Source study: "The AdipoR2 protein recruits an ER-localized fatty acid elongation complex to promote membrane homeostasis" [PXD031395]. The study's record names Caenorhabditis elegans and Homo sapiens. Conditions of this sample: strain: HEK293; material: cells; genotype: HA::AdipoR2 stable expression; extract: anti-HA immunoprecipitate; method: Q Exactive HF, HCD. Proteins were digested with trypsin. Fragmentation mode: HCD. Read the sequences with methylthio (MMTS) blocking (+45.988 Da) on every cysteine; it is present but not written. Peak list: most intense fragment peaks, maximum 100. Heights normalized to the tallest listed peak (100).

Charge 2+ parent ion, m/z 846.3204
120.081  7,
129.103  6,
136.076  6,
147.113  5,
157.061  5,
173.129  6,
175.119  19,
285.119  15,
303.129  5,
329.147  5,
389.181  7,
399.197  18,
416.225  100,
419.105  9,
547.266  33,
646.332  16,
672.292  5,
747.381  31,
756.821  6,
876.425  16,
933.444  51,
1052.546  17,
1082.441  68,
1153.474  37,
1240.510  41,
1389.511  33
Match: SSQCSACGETVMPGSR
Estimated confidence: 0.99
Monoisotopic mass: 1690.6242 Da; Precursor error: +1.2 ppm; Specificity: one end was not made by the enzyme
Identified fragments: 175.12 y1 | 416.23 y4 | 547.27 y5 | 646.33 y6 | 747.38 y7 | 876.43 y8 | 933.44 y9 | 1082.44 y10 | 1153.47 y11 | 1240.51 y12 | 1389.51 y13 | 303.13 b3 | 399.20 y4-NH3 | 157.06 b2-H2O | 285.12 b3-H2O